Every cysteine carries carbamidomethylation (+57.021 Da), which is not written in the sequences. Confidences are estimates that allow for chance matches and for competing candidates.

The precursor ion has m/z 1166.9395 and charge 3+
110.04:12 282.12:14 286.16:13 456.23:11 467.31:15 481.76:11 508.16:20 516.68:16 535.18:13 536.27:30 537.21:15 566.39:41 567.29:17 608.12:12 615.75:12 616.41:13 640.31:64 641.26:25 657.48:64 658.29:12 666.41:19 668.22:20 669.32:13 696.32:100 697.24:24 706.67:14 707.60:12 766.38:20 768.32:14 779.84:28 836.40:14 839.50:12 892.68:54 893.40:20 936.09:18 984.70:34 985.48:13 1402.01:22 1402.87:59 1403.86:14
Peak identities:
| m/z | ion |
|---|---|
| 110.04 | immonium H |
| 286.16 | b(3) |
| 456.23 | y(4) |
| 516.68 | b(10)++ |
| 536.27 | b(5) |
| 566.39 | b(11)++ |
| 615.75 | b(12)++ |
| 640.31 | y(6) |
| 641.26 | y(6) isotope |
| 657.48 | b(13)-H2O++ |
| 666.41 | b(13)++ |
| 696.32 | b(6) |
| 697.24 | b(6) isotope |
| 766.38 | b(15)++ |
| 768.32 | y(7) |
| 839.50 | y(8) |
| 892.68 | y(17)++ |
| 936.09 | y(18)++ |
| 984.70 | y(19)++ |
Assignment: VDALHCPPAAVVTVTPSPEGVFSSLQAKPSPSPR (fairly confident)
Error: -0.3 ppm

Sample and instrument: The peptides come from proteins digested with trypsin. Fragmentation = HCD. Expect fragment mass errors of up to 0.5 m/z.